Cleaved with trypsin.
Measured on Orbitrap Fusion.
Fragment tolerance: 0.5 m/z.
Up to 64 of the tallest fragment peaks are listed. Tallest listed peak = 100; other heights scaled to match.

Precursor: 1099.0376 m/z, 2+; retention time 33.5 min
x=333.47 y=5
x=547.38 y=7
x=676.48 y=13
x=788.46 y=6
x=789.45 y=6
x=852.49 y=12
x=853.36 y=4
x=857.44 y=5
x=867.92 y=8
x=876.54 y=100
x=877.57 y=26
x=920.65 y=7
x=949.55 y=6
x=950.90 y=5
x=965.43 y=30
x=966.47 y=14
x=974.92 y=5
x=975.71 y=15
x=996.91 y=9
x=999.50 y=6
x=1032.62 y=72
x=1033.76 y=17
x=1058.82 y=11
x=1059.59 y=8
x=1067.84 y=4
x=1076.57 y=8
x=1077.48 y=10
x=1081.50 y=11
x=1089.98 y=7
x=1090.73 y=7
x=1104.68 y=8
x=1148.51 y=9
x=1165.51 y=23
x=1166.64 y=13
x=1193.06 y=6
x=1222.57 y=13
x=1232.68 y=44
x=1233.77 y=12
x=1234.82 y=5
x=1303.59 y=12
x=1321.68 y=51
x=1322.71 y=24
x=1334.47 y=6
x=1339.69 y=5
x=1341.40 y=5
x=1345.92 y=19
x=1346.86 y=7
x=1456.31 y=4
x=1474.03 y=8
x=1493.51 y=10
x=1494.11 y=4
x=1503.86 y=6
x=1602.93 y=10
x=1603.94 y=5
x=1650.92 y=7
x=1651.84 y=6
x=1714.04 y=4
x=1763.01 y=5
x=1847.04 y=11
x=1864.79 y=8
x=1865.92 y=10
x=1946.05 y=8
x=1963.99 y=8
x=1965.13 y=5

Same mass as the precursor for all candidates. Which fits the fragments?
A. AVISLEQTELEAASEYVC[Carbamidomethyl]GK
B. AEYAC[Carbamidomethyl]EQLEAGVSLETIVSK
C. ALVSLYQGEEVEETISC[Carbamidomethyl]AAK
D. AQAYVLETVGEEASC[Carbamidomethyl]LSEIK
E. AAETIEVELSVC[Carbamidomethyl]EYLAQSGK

Result: B, AEYAC[Carbamidomethyl]EQLEAGVSLETIVSK. For the b and y ions, the match counts are 3 for A, 21 for B, 3 for C, 7 for D and 0 for E.

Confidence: 99%
Marked peaks:
* 333.47 = y3
* 547.38 = y5
* 676.48 = y6
* 852.49 = b7
* 853.36 = b7 isotope
* 876.54 = y8
* 877.57 = y8 isotope
* 965.43 = b8
* 966.47 = b8 isotope
* 975.71 = y9
* 1032.62 = y10
* 1033.76 = y10 isotope
* 1076.57 = b9-H2O
* 1077.48 = b9-NH3
* 1148.51 = b10-NH3
* 1165.51 = b10
* 1166.64 = b10 isotope
* 1222.57 = b11
* 1232.68 = y12
* 1233.77 = y12 isotope
* 1303.59 = b12-H2O
* 1321.68 = b12
* 1322.71 = b12 isotope
* 1345.92 = y13
* 1346.86 = y13 isotope
* 1474.03 = y14
* 1503.86 = b14-H2O
* 1602.93 = y15
* 1603.94 = y15 isotope
* 1650.92 = b15
* 1651.84 = b15 isotope
* 1763.01 = y16
* 1847.04 = b17-H2O
* 1864.79 = b17
* 1865.92 = b17 isotope
* 1946.05 = b18-H2O
* 1963.99 = b18
* 1965.13 = b18 isotope